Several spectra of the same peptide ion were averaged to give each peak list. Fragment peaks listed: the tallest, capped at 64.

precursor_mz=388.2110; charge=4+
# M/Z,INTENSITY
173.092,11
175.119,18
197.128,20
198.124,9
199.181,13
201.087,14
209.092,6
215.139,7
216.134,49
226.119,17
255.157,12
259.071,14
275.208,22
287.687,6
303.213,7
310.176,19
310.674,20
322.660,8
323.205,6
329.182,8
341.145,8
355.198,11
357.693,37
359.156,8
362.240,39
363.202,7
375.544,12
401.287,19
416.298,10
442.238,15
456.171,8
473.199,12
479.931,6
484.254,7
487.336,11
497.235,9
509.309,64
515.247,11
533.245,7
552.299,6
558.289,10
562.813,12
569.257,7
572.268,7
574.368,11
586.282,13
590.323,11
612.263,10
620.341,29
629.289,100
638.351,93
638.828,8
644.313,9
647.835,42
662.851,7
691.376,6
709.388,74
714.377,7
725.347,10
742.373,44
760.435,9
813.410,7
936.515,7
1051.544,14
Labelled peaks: [(275.208, "y2 +KK"), (362.240, "y3 +S"), (509.309, "y4 +F"), (255.157, "y4++"), (638.351, "y5 +E"), (709.388, "y6 +A"), (355.198, "y6++"), (936.515, "y8 +NL"), (1051.544, "y9 +D"), (590.323, "y10++ +K"), (647.835, "y11++ +D"), (484.254, "y13+++ +GV"), (620.341, "y5-H2O"), (310.674, "y5-H2O++"), (691.376, "y6-H2O"), (638.828, "y11-H2O++"), (586.282, "b11-NH3++"), (173.092, "AE-CO internal"), (198.124, "SK-H2O internal"), (201.087, "AE internal"), (216.134, "SK internal"), (359.156, "DKD internal"), (363.202, "FSK internal"), (473.199, "DKDN internal")]
Rank 1: VGVDKDNLAEFSKK (high, 99%)
Elemental formula: C68H112N18O23; Explained intensity: 51%; Backbone bonds with an ion: 10 of 13; Source protein: D-galactose/methyl-galactoside binding periplasmic protein MglB (mglB, P0AEE5); Protein positions: 319-332; Residues the ladder does not order: G2-V3, N7-L8

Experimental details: The sample was taken from Escherichia coli. The data were collected using HCD fragmentation.